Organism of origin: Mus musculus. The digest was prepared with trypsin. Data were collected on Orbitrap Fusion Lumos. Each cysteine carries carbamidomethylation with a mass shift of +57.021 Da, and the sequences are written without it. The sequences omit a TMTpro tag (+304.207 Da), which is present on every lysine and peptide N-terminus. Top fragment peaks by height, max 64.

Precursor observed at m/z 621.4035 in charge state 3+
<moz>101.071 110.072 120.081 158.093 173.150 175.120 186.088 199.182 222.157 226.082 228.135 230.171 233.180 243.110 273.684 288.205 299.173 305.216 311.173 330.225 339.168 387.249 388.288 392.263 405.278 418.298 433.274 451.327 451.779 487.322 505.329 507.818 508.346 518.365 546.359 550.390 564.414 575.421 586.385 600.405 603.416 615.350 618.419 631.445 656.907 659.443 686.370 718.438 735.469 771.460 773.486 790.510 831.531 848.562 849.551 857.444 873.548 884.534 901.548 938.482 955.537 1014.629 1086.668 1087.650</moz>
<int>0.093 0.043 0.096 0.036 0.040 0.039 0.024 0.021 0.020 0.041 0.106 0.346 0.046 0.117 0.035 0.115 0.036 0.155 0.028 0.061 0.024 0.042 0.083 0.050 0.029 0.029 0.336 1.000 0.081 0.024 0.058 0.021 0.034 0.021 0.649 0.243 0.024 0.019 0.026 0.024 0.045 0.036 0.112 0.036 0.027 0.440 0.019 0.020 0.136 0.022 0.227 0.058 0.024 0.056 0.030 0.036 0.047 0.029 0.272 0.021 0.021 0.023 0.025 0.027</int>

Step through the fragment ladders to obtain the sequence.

The precursor sits at m/z 621.4035 with charge 3+, so the neutral mass is 1861.189 Da.

y-ion ladder, read starting at the C-terminus, from H2O plus a proton (19.018):
y2 550.390: +531.372 = a gap (could be K(+304.21) + V, in either order)
y4 735.469: +185.079 = a gap (could be A + N, or G + Q, in either order)
y5 848.562: +113.093 = L/I
Gap between the last y ion and the whole peptide (MH+): 1013.63 = a gap that this step does not resolve

b series | from N-terminus | start H+ (1.007):
b1 433.274: +432.267 = Q with the terminal +304.21
b2 546.359: +113.085 = L/I
b3 659.443: +113.084 = L/I
b4 773.486: +114.043 = N
b5 901.548: +128.062 = Q
b6 1014.629: +113.081 = L/I

These singly charged ions give only part of the sequence: QLLNQLL<gap 185.079><gap 531.372>. L is written for L/I.

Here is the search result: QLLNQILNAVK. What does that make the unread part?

NA accounts for the 185.079 gap (calc. 185.080).
VK[TMTpro] accounts for the 531.372 gap (calc. 531.371).
The peptide's calculated mass is 1861.165 Da.

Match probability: 90%
Assigned peaks:
immonium Q	101.071
int. NA-CO	158.093
int. NA	186.088
int. LN	228.135
int. NQ	243.110
int. LNA	299.173
cleaved tag	305.216
a1	405.278
b1	433.274
a2	518.365
b2	546.359
y2	550.390
y3-H2O	603.416
a3	631.445
b3	659.443
y4-NH3	718.438
y4	735.469
b4	773.486
y5-NH3	831.531
y5	848.562
a5	873.548
b5	901.548
b6	1014.629